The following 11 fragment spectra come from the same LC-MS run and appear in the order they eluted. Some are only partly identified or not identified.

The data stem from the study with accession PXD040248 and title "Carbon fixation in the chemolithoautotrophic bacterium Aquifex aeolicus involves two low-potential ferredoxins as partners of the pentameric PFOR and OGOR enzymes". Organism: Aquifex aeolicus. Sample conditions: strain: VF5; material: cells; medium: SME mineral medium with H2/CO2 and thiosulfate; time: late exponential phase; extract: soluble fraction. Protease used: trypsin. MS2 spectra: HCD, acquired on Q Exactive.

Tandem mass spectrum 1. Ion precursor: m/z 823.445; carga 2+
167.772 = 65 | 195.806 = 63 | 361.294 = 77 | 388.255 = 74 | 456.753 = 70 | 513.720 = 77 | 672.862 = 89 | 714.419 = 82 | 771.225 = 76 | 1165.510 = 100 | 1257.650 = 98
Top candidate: unknown

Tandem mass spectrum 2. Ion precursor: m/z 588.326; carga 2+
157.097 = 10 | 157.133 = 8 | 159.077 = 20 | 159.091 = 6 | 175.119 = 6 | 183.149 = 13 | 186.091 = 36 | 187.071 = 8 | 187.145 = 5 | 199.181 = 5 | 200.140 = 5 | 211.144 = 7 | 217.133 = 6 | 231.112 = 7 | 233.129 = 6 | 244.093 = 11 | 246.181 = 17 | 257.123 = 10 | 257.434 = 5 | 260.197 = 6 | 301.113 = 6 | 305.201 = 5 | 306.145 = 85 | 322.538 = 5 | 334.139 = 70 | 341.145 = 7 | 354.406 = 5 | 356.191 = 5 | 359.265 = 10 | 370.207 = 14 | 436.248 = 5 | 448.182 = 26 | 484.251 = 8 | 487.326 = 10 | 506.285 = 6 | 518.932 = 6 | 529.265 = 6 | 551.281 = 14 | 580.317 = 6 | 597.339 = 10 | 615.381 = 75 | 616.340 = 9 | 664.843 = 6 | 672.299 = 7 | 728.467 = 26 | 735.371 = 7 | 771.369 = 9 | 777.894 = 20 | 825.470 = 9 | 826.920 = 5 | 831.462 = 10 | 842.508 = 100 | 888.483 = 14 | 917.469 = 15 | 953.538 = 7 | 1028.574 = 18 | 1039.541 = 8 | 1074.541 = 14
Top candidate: FE(+57.02)NIGAQLVK (moderate, 65%) / (+57.02)-FENIGAQLVK (very low, 25%)
The peaks do not settle the modification site.
Peaks accounted for, taking the likeliest candidate:
- 246.18: y2
- 257.12: internal-GAQ
- 301.11: internal-E(+57.02)N
- 306.15: a2
- 334.14: b2
- 356.19: internal-NIGA
- 359.27: y3
- 370.21: internal-IGAQ
- 448.18: b3
- 487.33: y4
- 615.38: y6
- 672.30: b6-NH3
- 728.47: y7
- 842.51: y8
- 1028.57: y9

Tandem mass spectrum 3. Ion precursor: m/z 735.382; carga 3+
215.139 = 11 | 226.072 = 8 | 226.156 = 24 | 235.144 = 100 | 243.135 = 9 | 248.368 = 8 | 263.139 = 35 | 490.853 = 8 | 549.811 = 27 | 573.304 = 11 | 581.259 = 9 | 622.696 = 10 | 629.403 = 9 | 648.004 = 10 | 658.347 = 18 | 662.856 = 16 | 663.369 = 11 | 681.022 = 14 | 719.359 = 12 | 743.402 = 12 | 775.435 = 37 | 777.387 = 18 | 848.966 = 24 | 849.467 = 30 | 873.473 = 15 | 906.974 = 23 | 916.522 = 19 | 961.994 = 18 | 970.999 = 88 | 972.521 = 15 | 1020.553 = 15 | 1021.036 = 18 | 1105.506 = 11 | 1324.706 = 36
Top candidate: YVEDFPKPEPKEDEVLIR isolated at M+1 (high, 90%)
Peaks accounted for:
- 226.16: internal-PK
- 235.14: a2
- 263.14: b2
- 549.81: y9²⁺
- 629.40: y5
- 662.86: y11²⁺
- 775.44: y13²⁺
- 848.97: y14²⁺
- 849.47: y14²⁺ iso1
- 873.47: y7
- 961.99: y16-H2O²⁺
- 971.00: y16²⁺
- 1020.55: y17²⁺
- 1105.51: b9
- 1324.71: y11

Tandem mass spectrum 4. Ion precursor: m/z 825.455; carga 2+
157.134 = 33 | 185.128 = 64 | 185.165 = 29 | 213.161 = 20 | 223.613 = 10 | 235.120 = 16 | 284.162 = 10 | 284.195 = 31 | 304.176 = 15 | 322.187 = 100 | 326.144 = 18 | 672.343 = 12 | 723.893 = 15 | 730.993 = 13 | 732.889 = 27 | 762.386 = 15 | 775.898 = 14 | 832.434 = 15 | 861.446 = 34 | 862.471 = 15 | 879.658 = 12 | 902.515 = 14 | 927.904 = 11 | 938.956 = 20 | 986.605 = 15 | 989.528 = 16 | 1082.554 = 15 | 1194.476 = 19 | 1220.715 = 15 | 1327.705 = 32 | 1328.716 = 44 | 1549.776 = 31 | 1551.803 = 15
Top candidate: IAHPDEVVKAETLAGV isolated at M+1 (moderate, 75%)
Peaks accounted for:
- 157.13: a2
- 185.13: b2
- 235.12: internal-HP
- 304.18: b3-H2O
- 322.19: b3
- 723.89: y14-H2O²⁺
- 732.89: y14²⁺
- 762.39: b7
- 861.45: b8
- 986.61: y10
- 989.53: b9
- 1327.71: y13
- 1328.72: y13 iso1

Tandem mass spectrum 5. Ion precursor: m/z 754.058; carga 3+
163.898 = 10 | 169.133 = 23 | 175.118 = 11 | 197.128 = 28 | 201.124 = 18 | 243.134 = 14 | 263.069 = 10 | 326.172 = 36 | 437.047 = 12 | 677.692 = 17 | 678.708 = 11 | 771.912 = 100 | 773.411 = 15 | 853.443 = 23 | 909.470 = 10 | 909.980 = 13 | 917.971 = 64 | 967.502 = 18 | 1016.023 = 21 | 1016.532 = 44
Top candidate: EVPVEYPGTIVAGDRAEISTR isolated at M+1 (high, 90%)
Peaks accounted for:
- 169.13: internal-VP-CO
- 175.12: y1
- 197.13: internal-VP
- 201.12: a2
- 243.13: internal-EI
- 326.17: b3
- 771.91: y15²⁺
- 853.44: y16²⁺
- 917.97: y17²⁺
- 967.50: y18²⁺
- 1016.02: y19²⁺
- 1016.53: y19²⁺ iso1

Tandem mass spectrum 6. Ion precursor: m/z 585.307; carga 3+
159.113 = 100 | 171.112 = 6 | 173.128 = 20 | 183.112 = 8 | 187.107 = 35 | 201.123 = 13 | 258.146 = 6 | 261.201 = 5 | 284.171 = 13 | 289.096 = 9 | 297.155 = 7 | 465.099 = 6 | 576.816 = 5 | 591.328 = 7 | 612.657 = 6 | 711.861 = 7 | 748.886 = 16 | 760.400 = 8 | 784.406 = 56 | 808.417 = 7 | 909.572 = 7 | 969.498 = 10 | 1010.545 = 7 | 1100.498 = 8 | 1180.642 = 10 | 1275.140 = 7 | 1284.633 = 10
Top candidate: SVAGC(+57.02)VGIHLYEALHK (high, 90%)
Peaks accounted for:
- 159.11: a2
- 171.11: internal-VA
- 187.11: b2
- 258.15: b3
- 284.17: y2
- 289.10: internal-AGC(+57.02)
- 297.16: b4-H2O
- 711.86: y12-NH3²⁺
- 748.89: y13²⁺
- 760.40: y6
- 784.41: y14²⁺
- 1010.55: y8
- 1180.64: y10

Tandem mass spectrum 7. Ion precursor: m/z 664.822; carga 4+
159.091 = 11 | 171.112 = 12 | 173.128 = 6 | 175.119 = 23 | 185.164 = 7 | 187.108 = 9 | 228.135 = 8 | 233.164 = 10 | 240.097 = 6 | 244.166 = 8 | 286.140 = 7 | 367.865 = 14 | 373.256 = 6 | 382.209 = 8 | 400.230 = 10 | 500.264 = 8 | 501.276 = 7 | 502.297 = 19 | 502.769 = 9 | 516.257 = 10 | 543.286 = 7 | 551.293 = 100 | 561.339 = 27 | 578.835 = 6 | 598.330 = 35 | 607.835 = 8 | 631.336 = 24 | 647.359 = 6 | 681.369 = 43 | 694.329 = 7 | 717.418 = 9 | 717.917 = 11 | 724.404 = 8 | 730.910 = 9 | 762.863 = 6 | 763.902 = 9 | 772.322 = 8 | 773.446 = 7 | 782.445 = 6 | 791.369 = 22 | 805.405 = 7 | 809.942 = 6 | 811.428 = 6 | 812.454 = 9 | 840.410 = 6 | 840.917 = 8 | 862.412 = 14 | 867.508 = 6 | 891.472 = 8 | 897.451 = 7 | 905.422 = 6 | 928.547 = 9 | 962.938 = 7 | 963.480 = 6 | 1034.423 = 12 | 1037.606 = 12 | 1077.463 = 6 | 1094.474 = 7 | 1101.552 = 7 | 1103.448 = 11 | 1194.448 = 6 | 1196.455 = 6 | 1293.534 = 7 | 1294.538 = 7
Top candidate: DVYHQEFDC(+57.02)VFIPGGYAPDRLR isolated at M+2 (high, 90%)
Peaks accounted for:
- 175.12: y1
- 187.11: a2
- 367.87: y10³⁺
- 502.77: y9²⁺
- 551.29: y10²⁺
- 607.84: y11²⁺
- 681.37: y12²⁺
- 730.91: y13²⁺
- 772.32: b6
- 1034.42: b8
- 1194.45: b9
- 1293.53: b10
- 1294.54: b10 iso1

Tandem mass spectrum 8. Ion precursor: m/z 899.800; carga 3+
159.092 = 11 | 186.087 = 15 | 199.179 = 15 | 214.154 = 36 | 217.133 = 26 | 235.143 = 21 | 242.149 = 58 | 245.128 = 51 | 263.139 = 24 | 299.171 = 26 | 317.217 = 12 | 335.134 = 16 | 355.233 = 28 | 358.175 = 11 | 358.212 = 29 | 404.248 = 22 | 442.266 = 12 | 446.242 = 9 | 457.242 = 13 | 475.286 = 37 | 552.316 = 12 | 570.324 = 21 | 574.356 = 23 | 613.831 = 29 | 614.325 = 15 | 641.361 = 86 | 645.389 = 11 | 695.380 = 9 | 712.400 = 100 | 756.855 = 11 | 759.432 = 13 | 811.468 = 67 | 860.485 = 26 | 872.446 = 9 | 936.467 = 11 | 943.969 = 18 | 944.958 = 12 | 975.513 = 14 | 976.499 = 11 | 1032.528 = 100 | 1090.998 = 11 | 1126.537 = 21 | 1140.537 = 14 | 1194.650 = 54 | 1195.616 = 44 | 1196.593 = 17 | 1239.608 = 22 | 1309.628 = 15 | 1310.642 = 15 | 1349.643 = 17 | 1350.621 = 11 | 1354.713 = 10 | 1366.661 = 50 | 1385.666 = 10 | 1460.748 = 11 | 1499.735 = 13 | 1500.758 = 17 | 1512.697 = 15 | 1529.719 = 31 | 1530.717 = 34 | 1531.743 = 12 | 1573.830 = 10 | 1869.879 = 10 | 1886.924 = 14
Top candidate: (+57.02)-LALSQAAVPFIYGNYGDTNAVASGLK (moderate, 70%)
Peaks accounted for:
- 186.09: internal-NA
- 214.15: a2
- 217.13: internal-PF-CO
- 242.15: b2
- 245.13: internal-PF
- 317.22: y3
- 335.13: internal-YGN
- 355.23: b3
- 358.21: internal-PFI
- 404.25: y4
- 442.27: b4
- 475.29: y5
- 552.32: b5-H2O
- 570.32: b5
- 574.36: y6
- 641.36: b6
- 645.39: y7
- 695.38: b7-NH3
- 712.40: b7
- 756.86: y15-NH3²⁺
- 759.43: y8
- 811.47: b8
- 860.49: y9
- 943.97: y18²⁺
- 975.51: y10
- 1032.53: y11
- 1309.63: y13
- 1310.64: y13 iso1
- 1349.64: y14-NH3
- 1366.66: y14
- 1512.70: y15-NH3
- 1529.72: y15
- 1530.72: y15 iso1
- 1869.88: y18-NH3
- 1886.92: y18

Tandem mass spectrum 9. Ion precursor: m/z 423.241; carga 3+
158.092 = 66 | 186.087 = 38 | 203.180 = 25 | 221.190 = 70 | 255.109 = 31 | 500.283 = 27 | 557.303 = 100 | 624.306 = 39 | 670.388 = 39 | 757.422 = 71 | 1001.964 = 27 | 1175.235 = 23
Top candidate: NETVLLPPEVR isolated at M+1 (low, 45%)
Peaks accounted for:
- 158.09: y1-NH3
- 500.28: y4
- 557.30: b5
- 670.39: b6

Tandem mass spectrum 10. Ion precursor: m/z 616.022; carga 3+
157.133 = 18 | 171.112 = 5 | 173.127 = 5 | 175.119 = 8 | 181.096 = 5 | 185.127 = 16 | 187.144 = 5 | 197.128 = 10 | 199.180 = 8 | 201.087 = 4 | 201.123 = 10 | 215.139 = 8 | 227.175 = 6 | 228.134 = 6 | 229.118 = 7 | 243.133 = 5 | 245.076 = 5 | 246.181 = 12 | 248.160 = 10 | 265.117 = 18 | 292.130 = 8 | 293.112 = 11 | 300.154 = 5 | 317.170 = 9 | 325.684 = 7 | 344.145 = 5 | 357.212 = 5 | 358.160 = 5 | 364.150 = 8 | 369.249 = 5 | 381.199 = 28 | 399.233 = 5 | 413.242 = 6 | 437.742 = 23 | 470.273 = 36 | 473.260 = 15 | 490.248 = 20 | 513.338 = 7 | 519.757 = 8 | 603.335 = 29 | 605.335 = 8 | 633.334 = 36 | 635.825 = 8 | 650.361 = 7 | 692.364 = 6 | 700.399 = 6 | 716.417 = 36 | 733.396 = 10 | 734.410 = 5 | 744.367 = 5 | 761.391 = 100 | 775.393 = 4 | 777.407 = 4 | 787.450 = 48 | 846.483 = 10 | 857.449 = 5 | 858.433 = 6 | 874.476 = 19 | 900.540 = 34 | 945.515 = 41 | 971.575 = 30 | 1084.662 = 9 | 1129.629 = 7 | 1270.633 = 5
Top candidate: REIAYQIALALLDEVK isolated at M+1 (very high, 99%)
Peaks accounted for:
- 157.13: internal-IA-CO
- 185.13: internal-IA
- 199.18: internal-LL-CO
- 201.12: internal-LD-CO
- 215.14: internal-EI-CO
- 227.18: internal-LL
- 229.12: internal-LD
- 243.13: internal-EI
- 245.08: internal-DE
- 246.18: y2
- 292.13: internal-YQ
- 317.17: b5²⁺
- 344.15: internal-DEV
- 357.21: y3-H2O
- 358.16: internal-LDE
- 369.25: internal-IALA
- 381.20: b6²⁺
- 399.23: b3
- 413.24: internal-ALLD
- 437.74: b7²⁺
- 470.27: b4
- 473.26: b8²⁺
- 490.25: y4
- 603.34: y5
- 605.34: a5
- 633.33: b5
- 716.42: y6
- 733.40: a6
- 744.37: b6-NH3
- 761.39: b6
- 787.45: y7
- 846.48: a7
- 857.45: b7-NH3
- 874.48: b7
- 900.54: y8
- 945.52: b8
- 971.58: y9
- 1084.66: y10
- 1129.63: b10

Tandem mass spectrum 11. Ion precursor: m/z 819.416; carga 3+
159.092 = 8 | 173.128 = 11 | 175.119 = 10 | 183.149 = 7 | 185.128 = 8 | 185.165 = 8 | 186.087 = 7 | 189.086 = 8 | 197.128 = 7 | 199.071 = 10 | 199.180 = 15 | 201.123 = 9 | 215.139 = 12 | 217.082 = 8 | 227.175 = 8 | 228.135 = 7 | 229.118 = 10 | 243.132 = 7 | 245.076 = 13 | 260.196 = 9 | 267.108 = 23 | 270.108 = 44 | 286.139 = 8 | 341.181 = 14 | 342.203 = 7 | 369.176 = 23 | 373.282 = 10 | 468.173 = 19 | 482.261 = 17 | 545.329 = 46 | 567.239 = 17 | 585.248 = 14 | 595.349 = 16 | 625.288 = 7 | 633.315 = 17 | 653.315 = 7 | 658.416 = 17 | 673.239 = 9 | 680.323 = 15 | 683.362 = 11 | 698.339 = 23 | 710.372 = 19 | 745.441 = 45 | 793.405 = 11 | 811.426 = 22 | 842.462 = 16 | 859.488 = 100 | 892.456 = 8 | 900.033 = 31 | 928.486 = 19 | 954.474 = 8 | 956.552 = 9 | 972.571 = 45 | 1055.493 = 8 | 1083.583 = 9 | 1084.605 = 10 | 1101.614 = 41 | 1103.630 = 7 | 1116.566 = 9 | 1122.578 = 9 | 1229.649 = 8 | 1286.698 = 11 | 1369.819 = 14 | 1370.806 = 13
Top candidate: ESPGDVLLDENGQEINSLGDLLK isolated at M+1 (high, 95%) / ESPGDVLLDEN(+0.98)GQEINSLGDLLK (very low, 5%)
A deamidated peptide is hard to tell from a heavier isotope of the unmodified one.
Peaks accounted for, taking the likeliest candidate:
- 173.13: internal-SL-CO
- 186.09: internal-GQ
- 189.09: a2
- 199.07: b2-H2O
- 199.18: internal-LL-CO
- 201.12: internal-SL
- 215.14: internal-EI-CO
- 217.08: b2
- 227.18: internal-LL
- 228.14: internal-IN
- 229.12: internal-LD
- 243.13: internal-EI
- 245.08: internal-DE
- 260.20: y2
- 270.11: internal-PGD
- 286.14: a3
- 342.20: internal-LLD
- 369.18: internal-PGDV
- 373.28: y3
- 468.17: b5-H2O
- 482.26: internal-PGDVL
- 545.33: y5
- 567.24: b6-H2O
- 585.25: b6
- 595.35: internal-PGDVLL
- 658.42: y6
- 680.32: b7-H2O
- 698.34: b7
- 745.44: y7
- 793.41: b8-H2O
- 811.43: b8
- 842.46: y8-NH3
- 859.49: y8
- 972.57: y9
- 1055.49: b10
- 1084.61: y10-NH3
- 1101.61: y10
- 1229.65: y11
- 1286.70: y12